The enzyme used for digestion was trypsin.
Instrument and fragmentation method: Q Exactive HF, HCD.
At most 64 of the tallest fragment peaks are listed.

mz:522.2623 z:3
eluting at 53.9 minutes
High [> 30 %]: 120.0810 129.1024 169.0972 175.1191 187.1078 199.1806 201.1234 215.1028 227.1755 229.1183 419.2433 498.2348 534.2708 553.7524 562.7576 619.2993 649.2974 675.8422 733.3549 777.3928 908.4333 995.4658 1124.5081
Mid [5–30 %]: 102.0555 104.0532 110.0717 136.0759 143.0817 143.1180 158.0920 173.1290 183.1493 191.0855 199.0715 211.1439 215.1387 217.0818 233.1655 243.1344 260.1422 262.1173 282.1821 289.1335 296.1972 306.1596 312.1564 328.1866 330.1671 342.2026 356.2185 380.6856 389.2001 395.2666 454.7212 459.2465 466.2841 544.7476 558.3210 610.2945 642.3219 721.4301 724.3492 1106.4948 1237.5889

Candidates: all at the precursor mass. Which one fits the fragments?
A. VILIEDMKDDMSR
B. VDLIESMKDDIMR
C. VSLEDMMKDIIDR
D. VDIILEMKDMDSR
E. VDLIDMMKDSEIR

It's B: VDLIESMKDDIMR.

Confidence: 99%
Peak identities:
175.1191 y1
306.1596 y2
419.2433 y3
534.2708 y4
649.2974 y5
777.3928 y6
389.2001 y6 2+
908.4333 y7
454.7212 y7 2+
995.4658 y8
498.2348 y8 2+
1124.5081 y9
562.7576 y9 2+
1237.5889 y10
619.2993 y10 2+
675.8422 y11 2+
733.3549 y12 2+
215.1028 b2
328.1866 b3
158.0920 y1-NH3
289.1335 y2-NH3
380.6856 y6-NH3 2+
1106.4948 y9-H2O
553.7524 y9-H2O 2+
610.2945 y10-H2O 2+
724.3492 y12-H2O 2+
187.1078 a2
199.0715 int. ES-H2O
199.1806 int. LI-CO
201.1234 int. DL-CO
215.1387 int. IE-CO
217.0818 int. ES
227.1755 int. LI
229.1183 int. DL
243.1344 int. IE
260.1422 int. MK
312.1564 int. IES-H2O
330.1671 int. IES
342.2026 int. DLI
356.2185 int. LIE
102.0555 E immonium
104.0532 M immonium